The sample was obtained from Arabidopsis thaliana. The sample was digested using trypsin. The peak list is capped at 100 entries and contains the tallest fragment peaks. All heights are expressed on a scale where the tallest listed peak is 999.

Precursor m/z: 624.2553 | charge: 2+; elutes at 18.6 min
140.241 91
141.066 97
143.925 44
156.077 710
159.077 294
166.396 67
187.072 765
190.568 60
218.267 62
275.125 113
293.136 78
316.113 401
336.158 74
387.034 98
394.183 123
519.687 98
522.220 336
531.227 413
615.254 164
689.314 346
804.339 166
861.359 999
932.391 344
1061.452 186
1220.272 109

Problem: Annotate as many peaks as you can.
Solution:
156.08  y1
159.08  a2
187.07  b2
275.13  y2-H2O
293.14  y2
316.11  b3
336.16  y6-H2O 2+
394.18  y3
522.22  y10-H2O 2+
531.23  y10 2+
615.25  precursor-H2O 2+
689.31  y6
804.34  y7
861.36  y8
932.39  y9
1061.45  y10

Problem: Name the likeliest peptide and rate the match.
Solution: GEEAGDGTHTHH
Confidence: confident

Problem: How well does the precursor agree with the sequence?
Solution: -0.2 ppm, based on a calculated m/z of 624.2554.

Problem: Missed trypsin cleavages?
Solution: None.

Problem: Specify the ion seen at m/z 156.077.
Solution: m/z 156.077 is assigned as y1, that is, the last residue (H), charge 1+.

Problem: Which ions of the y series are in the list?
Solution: y1, y2, y3, y6, y7, y8, y9 and y10.